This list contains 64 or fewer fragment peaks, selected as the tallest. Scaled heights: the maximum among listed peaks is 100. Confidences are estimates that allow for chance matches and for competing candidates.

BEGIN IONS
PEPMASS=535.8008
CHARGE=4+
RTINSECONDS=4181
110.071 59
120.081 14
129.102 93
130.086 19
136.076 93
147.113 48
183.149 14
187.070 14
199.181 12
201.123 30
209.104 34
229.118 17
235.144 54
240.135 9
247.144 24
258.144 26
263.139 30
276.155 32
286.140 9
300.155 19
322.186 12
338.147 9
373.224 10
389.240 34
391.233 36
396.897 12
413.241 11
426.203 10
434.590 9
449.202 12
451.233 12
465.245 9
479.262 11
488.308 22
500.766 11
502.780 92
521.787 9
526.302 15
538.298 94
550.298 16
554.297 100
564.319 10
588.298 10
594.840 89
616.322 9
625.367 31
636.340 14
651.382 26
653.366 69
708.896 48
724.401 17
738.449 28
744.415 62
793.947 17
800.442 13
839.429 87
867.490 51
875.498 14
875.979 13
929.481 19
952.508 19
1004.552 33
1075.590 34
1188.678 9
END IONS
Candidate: KYVYVADILAHEIHVLEK
Match probability: 0.99
PTMs: none
Precursor mass error: +0.6 ppm
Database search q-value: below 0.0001
Protein's organism: Mus musculus
Measured neutral mass: 2139.174 Da
Fragment assignments: 554.297: b4; 538.298: y9^2+; 136.076: imm Y; 129.102: y1-H2O; 502.780: y8^2+; 594.840: y10^2+; 839.429: b7; 653.366: b5; 744.415: y13^2+; 110.071: imm H; 235.144: int. YV-CO; 867.490: y7; 708.896: y12^2+; 147.113: y1; 391.233: b3; 389.240: y3; 209.104: int. AH; 1075.590: y9; 1004.552: y8; 276.155: y2; 625.367: y5; 201.123: int. DI-CO; 263.139: int. YV; 738.449: y6; 651.382: y11^2+; 258.144: y2-H2O; 488.308: y4; 130.086: y1-NH3; 300.155: int. ADI; 952.508: b8; 229.118: int. DI; 793.947: y14^2+; 724.401: b6; 526.302: a4; 187.070: int. AD; 636.340: b5-NH3; 322.186: int. LAH; 396.897: y10^3+; 449.202: int. YVAD; 451.233: int. LAHE; 413.241: int. ADIL; 479.262: int. EIHV; 373.224: b3-H2O; 426.203: int. YVY; 1188.678: y10; 338.147: int. AHE; 286.140: int. VAD; 434.590: y11^3+

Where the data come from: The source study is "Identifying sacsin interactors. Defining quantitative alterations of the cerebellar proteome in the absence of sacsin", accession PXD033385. Organisms in this study: Homo sapiens and Mus musculus. The sample: strain: C57BL/6; material: cerebellum; genotype: wild type; extract: whole tissue lysate (8 M urea); method: Orbitrap Exploris 480. Peptides were produced with trypsin as the protease. Fragmentation technique: HCD.